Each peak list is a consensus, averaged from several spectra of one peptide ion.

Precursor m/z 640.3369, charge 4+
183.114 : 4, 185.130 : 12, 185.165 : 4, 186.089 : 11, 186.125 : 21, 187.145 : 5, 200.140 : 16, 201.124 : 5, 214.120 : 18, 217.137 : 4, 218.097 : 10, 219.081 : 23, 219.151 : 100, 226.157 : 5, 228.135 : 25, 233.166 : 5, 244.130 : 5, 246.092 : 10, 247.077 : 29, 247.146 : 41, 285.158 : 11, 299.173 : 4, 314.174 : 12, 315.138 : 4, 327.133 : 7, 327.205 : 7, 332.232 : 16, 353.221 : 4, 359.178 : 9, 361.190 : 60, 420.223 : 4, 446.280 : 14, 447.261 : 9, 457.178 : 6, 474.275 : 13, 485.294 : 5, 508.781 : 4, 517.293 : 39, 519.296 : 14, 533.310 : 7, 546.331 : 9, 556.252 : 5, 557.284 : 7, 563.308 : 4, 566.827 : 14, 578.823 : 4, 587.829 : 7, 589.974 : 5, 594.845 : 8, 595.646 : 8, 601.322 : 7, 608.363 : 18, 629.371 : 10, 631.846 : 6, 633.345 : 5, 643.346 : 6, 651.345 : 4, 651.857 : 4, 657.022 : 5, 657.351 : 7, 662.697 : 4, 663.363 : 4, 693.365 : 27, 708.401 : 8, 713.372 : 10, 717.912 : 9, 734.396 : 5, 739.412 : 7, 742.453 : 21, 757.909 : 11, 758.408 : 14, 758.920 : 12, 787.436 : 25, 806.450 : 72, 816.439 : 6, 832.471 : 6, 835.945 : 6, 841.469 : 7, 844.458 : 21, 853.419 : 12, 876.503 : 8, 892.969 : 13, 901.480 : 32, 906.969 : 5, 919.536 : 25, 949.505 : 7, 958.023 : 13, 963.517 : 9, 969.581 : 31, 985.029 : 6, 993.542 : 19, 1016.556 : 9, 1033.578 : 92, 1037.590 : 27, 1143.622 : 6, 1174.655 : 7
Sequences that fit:
1) NMIN(deam)VALNNGTLQHPVKGVHTGSR [medium]
2) N(deam)MINVALNNGTLQHPVKGVHTGSR [very low]
Protein: Small ribosomal subunit protein uS5 (rpsE, P0A7W1) | Protein's organism: Escherichia coli
Ion assignments, taking the likeliest candidate: y(4) = 420.22 | y(5) +H = 557.28 | y(7) +GV = 713.37 | y(8) +K = 841.47 | y(10) +PV = 1037.59 | y(10) 2+ = 519.30 | y(11) +H = 1174.66 | y(11) 2+ = 587.83 | y(12) 2+ +Q = 651.86 | y(13) 2+ +L = 708.40 | y(14) 2+ +T = 758.92 | y(15) 2+ +G = 787.44 | y(16) 2+ +N = 844.46 | y(16) 3+ = 563.31 | y(17) 2+ +N = 901.48 | y(17) 3+ = 601.32 | y(18) 2+ +L = 958.02 | y(19) 2+ +A = 993.54 | y(19) 3+ = 662.70 | b(2) +NM = 246.09 | b(3) +I = 359.18 | y(11)-H2O 2+ = 578.82 | y(12)-NH3 2+ = 643.35 | y(16)-NH3 2+ = 835.95 | y(17)-NH3 2+ = 892.97 | y(18)-NH3 2+ = 949.51 | y(19)-NH3 2+ = 985.03 | b(4)-NH3 = 457.18 | b(5)-NH3 = 556.25 | a(2) = 218.10 | internal ALN = 299.17

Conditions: The sample material stems from Escherichia coli. Precursor fragmentation: HCD.